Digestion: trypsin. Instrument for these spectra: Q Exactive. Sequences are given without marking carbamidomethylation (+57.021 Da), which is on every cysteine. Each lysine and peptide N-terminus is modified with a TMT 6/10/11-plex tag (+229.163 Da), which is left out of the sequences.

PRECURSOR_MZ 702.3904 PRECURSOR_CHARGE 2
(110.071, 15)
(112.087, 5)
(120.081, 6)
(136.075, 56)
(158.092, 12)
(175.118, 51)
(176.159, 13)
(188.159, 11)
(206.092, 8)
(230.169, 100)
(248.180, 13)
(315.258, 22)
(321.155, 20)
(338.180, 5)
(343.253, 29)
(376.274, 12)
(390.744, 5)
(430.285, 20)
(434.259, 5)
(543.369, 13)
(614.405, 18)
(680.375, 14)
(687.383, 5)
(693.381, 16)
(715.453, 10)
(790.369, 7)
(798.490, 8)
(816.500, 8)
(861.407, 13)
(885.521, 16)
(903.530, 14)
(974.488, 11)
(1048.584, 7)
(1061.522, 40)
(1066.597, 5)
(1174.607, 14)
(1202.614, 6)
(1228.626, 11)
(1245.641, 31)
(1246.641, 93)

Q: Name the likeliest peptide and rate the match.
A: LSLATTSYYR
Confidence: 99%

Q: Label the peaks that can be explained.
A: y1 (175.118) | y2 (338.180) | y6 (790.369) | y7 (861.407) | y8 (974.488) | y9 (1061.522) | b1 (343.253) | b2 (430.285) | b3 (543.369) | b4 (614.405) | b5 (715.453) | b6 (816.500) | b7 (903.530) | b8 (1066.597) | y1-17 (158.092) | y2-17 (321.155) | b6-18 (798.490) | b7-18 (885.521) | b8-18 (1048.584) | a1 (315.258) | prec-18^2+ (693.381) | Imm-R-17 (112.087) | Imm-Y (136.075) | whole tag (230.169)